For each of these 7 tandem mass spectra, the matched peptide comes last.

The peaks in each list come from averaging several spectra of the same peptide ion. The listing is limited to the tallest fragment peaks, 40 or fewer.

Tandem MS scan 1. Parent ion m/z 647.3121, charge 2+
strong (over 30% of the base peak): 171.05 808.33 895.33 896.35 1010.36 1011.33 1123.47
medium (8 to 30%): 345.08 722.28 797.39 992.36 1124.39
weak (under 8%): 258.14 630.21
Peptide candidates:
1. GLLDSSAASEESK (90%)
Calculated mass: 1292.6096 Da
Ions assigned:
m/z 1010.36: y10
m/z 895.33: y9
m/z 171.05: b2
m/z 1011.33: y10 iso1
m/z 808.33: y8
m/z 1123.47: y11
m/z 896.35: y9 iso1
m/z 1124.39: y11 iso1
m/z 345.08: y3-H2O
m/z 992.36: y10-H2O

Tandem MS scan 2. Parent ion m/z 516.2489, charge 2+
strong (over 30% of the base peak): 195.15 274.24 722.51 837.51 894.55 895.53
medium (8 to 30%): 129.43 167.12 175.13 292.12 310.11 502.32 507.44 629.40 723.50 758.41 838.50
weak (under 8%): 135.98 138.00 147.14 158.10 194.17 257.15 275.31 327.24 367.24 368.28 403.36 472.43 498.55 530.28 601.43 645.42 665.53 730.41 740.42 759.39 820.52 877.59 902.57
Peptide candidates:
1. HGDGYVEVR (99%)
Calculated mass: 1030.4832 Da
Ions assigned:
m/z 894.55: y8
m/z 274.24: y2
m/z 722.51: y6
m/z 195.15: b2
m/z 837.51: y7
m/z 895.53: y8 iso1
m/z 175.13: y1
m/z 758.41: b7
m/z 507.44: parent-H2O^2+
m/z 723.50: y6 iso1
m/z 502.32: y4
m/z 310.11: b3
m/z 292.12: b3-H2O
m/z 838.50: y7 iso1
m/z 167.12: a2
m/z 629.40: b6
m/z 530.28: b5
m/z 158.10: y1-NH3
m/z 759.39: b7 iso1
m/z 665.53: y5
m/z 740.42: b7-H2O
m/z 601.43: a6
m/z 730.41: a7
m/z 367.24: b4
m/z 403.36: y3
m/z 820.52: y7-NH3

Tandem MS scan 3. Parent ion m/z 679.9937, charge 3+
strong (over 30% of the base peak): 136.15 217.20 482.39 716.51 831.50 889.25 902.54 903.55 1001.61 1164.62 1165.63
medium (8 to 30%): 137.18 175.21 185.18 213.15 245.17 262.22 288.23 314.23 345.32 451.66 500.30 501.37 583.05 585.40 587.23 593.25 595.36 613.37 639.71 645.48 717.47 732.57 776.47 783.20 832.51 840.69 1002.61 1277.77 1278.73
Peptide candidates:
1. FNPDTGELYVADAYHGLR (99%)
Calculated mass: 2036.9592 Da
Ions assigned:
m/z 902.54: y8
m/z 1001.61: y9
m/z 1164.62: y10
m/z 716.51: y6
m/z 889.25: y16^2+
m/z 831.50: y7
m/z 903.55: y8 iso1
m/z 482.39: y4
m/z 136.15: Imm-Y
m/z 1165.63: y10 iso1
m/z 262.22: b2
m/z 245.17: b2-NH3
m/z 1002.61: y9 iso1
m/z 593.25: y16^3+
m/z 1277.77: y11
m/z 645.48: y5
m/z 345.32: y3
m/z 783.20: y14^2+
m/z 832.51: y7 iso1
m/z 175.21: y1
m/z 717.47: y6 iso1
m/z 288.23: y2
m/z 583.05: y10^2+
m/z 1278.73: y11 iso1
m/z 840.69: y15^2+
m/z 732.57: y13^2+
m/z 639.71: y11^2+
m/z 595.36: b11-H2O^2+

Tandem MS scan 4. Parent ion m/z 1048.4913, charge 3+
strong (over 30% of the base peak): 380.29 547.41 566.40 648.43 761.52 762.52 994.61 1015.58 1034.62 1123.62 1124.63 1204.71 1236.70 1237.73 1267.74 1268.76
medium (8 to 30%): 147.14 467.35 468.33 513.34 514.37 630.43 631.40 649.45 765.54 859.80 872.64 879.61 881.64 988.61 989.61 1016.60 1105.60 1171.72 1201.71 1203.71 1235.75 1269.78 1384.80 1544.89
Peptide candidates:
1. HLFSYIGTNPANDDNTFIEDNSLPSFSK (90%)
Calculated mass: 3142.4520 Da
Ions assigned:
m/z 1123.62: y10
m/z 761.52: b6
m/z 1236.70: y11
m/z 994.61: y9
m/z 1124.63: y10 iso1
m/z 1237.73: y11 iso1
m/z 762.52: b6 iso1
m/z 648.43: b5
m/z 1015.58: b9-H2O
m/z 380.29: b3-H2O
m/z 547.41: y5-H2O
m/z 630.43: b5-H2O
m/z 468.33: y4
m/z 879.61: y8
m/z 765.54: y7
m/z 1201.71: b11
m/z 1105.60: y10-H2O
m/z 649.45: b5 iso1
m/z 147.14: y1
m/z 467.35: b4-H2O
m/z 631.40: b5-H2O iso1

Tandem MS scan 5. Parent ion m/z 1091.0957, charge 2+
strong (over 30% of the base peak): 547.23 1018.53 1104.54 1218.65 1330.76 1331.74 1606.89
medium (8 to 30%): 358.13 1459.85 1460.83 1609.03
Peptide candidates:
1. FVNDVFEIISPLFLSEALK (90%)
Calculated mass: 2180.1769 Da
Ions assigned:
m/z 1104.54: y10
m/z 547.23: y5
m/z 1606.89: y14
m/z 1330.76: y12
m/z 1331.74: y12 iso1
m/z 1459.85: y13
m/z 1460.83: y13 iso1

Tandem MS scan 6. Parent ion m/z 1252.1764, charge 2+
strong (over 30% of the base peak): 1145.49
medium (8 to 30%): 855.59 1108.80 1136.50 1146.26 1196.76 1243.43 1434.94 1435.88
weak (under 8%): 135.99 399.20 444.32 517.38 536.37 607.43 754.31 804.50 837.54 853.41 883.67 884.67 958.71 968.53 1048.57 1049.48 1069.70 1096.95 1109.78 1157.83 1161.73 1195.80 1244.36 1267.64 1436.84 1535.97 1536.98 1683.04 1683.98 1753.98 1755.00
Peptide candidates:
1. ITPPGFHAFTPAASPGAPGLVAVATR (90%)
Calculated mass: 2502.3383 Da
Ions assigned:
m/z 1145.49: y24^2+
m/z 1434.94: y16
m/z 1435.88: y16 iso1
m/z 1136.50: y24-H2O^2+
m/z 1108.80: y12
m/z 1243.43: parent-H2O^2+
m/z 1535.97: y17
m/z 1536.98: y17 iso1
m/z 968.53: b9
m/z 883.67: y9
m/z 1683.04: y18
m/z 1195.80: y13
m/z 1109.78: y12 iso1
m/z 1755.00: y19 iso1
m/z 1069.70: b10
m/z 1683.98: y18 iso1
m/z 1753.98: y19
m/z 884.67: y9 iso1
m/z 517.38: y5
m/z 1096.95: y23^2+
m/z 804.50: b8-NH3

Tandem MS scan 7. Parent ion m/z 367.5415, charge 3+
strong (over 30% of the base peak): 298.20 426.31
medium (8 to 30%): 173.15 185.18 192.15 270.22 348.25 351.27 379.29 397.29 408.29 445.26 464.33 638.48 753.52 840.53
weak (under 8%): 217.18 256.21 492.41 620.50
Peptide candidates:
1. FLSDIVAAHK (90%)
Calculated mass: 1099.6026 Da
Ions assigned:
m/z 426.31: y4
m/z 638.48: y6
m/z 445.26: b4-H2O
m/z 408.29: y4-H2O
m/z 348.25: b3
m/z 840.53: y8
m/z 753.52: y7
m/z 620.50: y6-H2O

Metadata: The sample analysed here came from Zea mays. Method used for fragmentation: HCD. Fragment masses are of low resolution, good to about 0.5 m/z.